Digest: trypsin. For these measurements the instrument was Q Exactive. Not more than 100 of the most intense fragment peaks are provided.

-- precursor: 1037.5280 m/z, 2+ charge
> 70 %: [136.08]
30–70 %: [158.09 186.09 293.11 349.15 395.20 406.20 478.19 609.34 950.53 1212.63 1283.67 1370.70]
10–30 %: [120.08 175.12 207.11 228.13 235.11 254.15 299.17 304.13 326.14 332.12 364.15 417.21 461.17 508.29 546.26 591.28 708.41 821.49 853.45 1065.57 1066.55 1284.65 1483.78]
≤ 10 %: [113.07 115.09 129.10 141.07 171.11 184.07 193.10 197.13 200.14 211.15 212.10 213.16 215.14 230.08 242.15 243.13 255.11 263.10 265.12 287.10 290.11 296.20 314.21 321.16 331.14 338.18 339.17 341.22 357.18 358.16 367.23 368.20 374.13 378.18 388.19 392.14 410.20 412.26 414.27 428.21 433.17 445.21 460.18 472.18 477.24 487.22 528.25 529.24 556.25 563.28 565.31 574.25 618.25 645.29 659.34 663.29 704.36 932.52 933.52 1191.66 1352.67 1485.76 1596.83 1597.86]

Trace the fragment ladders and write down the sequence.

The precursor at m/z 1037.5280, charge 2+, has a neutral mass of 2073.041 Da.

Series: y; read from: C-terminus; start: water plus a proton (19.018):
y1 175.12: +156.10 = R
y2 338.18: +163.06 = Y
y3 395.20: +57.02 = G
y4 508.29: +113.09 = L/I
y5 609.34: +101.05 = T
y6 708.41: +99.07 = V
y7 821.49: +113.08 = L/I
y8 950.53: +129.04 = E
y9 1065.57: +115.04 = D
y10 1212.63: +147.06 = F
y11 1283.67: +71.04 = A
y12 1370.70: +87.03 = S
y13 1483.78: +113.08 = L/I
Difference between MH+ and the last y ion: 590.27 = an unassigned stretch

b series read N-terminus first; origin at a proton (1.007):
b2 186.09: +185.08 = a gap, perhaps A + N, or G + Q
b3 349.15: +163.06 = Y
b4 478.19: +129.04 = E
b5 591.28: +113.09 = L/I
b6 704.36: +113.08 = L/I

So far the sequence reads [gap 185.08]YELLSAFDELVTLGYR, with masses in place of the unread parts. Read L as L or I.

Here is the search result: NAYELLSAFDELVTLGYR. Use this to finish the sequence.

185.08: NA, 185.080 by calculation
The whole peptide comes to 2073.042 Da, against 2073.041 measured.

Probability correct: 99%
Identified fragments: 120.08 (F immonium), 136.08 (Y immonium), 158.09 (a2), 171.11 (int. LG), 175.12 (y1), 186.09 (b2), 197.13 (int. TL-H2O), 207.11 (int. AY-CO), 213.16 (int. LV), 215.14 (int. TL), 235.11 (int. AY), 243.13 (int. EL), 263.10 (int. FD), 265.12 (int. YE-CO), 293.11 (int. YE), 296.20 (int. LLS-H2O), 314.21 (int. LLS), 321.16 (a3), 331.14 (b3-H2O), 332.12 (b3-NH3), 338.18 (y2), 349.15 (b3), 358.16 (int. DEL), 364.15 (int. AYE), 378.18 (y3-NH3), 388.19 (int. YEL-H2O), 392.14 (int. FDE), 395.20 (y3), 406.20 (int. YEL), 460.18 (b4-H2O), 461.17 (b4-NH3), 477.24 (int. AYEL), 478.19 (b4), 508.29 (y4), 563.28 (a5), 574.25 (b5-NH3), 591.28 (b5), 609.34 (y5), 704.36 (b6), 708.41 (y6), 821.49 (y7), 932.52 (y8-H2O), 933.52 (y8-H2O 13C), 950.53 (y8), 1065.57 (y9), 1212.63 (y10), 1283.67 (y11), 1370.70 (y12), 1483.78 (y13)